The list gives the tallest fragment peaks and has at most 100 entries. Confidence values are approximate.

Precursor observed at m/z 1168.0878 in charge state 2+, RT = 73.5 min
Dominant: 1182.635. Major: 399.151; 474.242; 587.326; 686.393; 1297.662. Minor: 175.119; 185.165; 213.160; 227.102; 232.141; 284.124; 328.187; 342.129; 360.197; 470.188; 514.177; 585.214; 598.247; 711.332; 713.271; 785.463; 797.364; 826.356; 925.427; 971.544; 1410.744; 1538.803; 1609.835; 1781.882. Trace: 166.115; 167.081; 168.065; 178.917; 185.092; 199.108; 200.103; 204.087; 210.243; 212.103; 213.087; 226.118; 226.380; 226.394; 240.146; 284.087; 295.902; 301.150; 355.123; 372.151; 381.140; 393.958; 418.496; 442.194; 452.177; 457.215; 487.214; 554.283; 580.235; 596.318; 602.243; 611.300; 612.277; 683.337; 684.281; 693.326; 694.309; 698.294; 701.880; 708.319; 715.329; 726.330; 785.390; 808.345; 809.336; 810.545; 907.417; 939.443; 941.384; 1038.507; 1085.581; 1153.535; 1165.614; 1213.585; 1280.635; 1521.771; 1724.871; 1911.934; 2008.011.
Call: VLDPEGDAQIDPNWVVLNQGR
Confidence in the match: confident
Modifications: none
Formula: C102H159N29O34
Theoretical neutral mass: 2334.1604 Da
Intensity explained: 77%
Bonds covered: 18 of 20
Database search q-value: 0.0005
Protein: Cartilage oligomeric matrix protein (COMP, P49747)
Position in protein: 538-558
Observed mass: 2334.161 Da
Cleavage: one end was not made by the enzyme
Stretches of unproven order: V1-L2, P4-E5
Marked peaks: y1 175.119, DP-CO internal 185.092, a2 185.165, PE-CO internal 199.108, AQ internal 200.103, PN internal 212.103, DP internal 213.087, b2 213.160, PE internal 227.102, y2 232.141, PEG internal 284.124, b3 328.187, DPE internal 342.129, y3 360.197, GDAQ internal 372.151, DPEG internal 399.151, y4-NH3 457.215, PEGDA internal 470.188, y4 474.242, b5 554.283, y5 587.326, PNWVV internal 596.318, PEGDAQ internal 598.247, b6 611.300, y6 686.393, b7-H2O 708.319, b7 726.330, y7 785.463, b8 797.364, b9-H2O 907.417, b9 925.427, y8 971.544, b10 1038.507, y9 1085.581, b11 1153.535, y10-NH3 1165.614, y10 1182.635, y11-NH3 1280.635, y11 1297.662, y12 1410.744, y13-NH3 1521.771, y13 1538.803, y14 1609.835, y15 1724.871, y16 1781.882

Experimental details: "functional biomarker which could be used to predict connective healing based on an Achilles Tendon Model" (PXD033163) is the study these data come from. This sample is of Homo sapiens origin. Experimental condition: material: Achilles tendon biopsy; clinical group: acute Achilles tendon rupture; method: C18 nanoLC, Q Exactive HF, data-dependent HCD. Protease for the digest: trypsin. Fragmentation mode: HCD.